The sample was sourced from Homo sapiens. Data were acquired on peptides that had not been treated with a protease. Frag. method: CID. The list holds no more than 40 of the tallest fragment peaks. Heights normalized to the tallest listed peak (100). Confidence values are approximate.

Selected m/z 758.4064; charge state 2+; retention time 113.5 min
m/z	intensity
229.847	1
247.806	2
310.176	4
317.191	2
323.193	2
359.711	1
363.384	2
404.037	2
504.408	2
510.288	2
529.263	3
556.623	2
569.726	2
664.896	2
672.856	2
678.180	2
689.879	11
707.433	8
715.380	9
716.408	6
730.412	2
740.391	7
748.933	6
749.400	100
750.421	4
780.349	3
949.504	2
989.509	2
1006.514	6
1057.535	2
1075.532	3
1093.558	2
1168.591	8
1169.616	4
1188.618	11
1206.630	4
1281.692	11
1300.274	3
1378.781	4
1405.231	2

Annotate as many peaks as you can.
y2: 310.176
y4: 510.288
y10: 1168.591
y11: 1281.692
y12^2: 689.879
b7: 780.349
b9: 1006.514
b10: 1093.558
b11: 1206.630
b10-18: 1075.532
b11-18: 1188.618
p-18^2: 749.400

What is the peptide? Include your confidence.
HPISSEELLSLKY, 0.99

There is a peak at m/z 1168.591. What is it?
The peak at m/z 1168.591 is the ion y10, which here means the last 10 residues (SSEELLSLKY), charge 1+.

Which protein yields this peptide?
Protein C-ets-1 (ETS1, P14921), residues 189 to 201.